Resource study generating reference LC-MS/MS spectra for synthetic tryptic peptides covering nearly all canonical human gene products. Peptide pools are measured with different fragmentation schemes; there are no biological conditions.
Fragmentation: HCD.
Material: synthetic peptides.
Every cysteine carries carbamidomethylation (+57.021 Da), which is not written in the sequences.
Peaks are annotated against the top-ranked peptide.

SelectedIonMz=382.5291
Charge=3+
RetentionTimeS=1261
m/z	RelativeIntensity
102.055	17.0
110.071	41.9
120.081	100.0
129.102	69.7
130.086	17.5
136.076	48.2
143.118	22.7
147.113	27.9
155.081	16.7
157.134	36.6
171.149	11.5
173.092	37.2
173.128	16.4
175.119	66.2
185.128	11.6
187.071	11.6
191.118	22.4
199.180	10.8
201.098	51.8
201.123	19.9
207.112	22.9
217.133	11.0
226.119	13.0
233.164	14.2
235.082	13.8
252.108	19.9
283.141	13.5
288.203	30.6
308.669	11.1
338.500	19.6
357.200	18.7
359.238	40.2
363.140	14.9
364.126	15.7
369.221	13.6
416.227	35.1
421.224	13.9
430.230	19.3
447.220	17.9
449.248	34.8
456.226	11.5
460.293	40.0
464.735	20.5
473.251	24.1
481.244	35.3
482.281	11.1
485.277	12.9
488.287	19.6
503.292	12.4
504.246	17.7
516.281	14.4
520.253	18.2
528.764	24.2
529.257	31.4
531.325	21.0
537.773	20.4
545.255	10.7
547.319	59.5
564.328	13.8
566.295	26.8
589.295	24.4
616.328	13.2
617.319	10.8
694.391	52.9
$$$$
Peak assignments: 175.119 y1, 288.203 y2, 359.238 y3, 460.293 y4, 547.319 y5, 694.391 y6, 416.227 y7^2, 473.251 y8^2, 537.773 y9^2, 464.735 y8-17^2, 528.764 y9-18^2, 529.257 y9-17^2, 173.092 a2, 102.055 imm. E, 110.071 imm. H, 120.081 imm. F
Top candidate: AENHFSTAIR (secure)
Elemental formula: C49H76N16O16; Monoisotopic mass: 1144.5625 Da; Share of listed intensity explained: 40%; Neutral mass: 1144.565 Da; Order taken from the database: none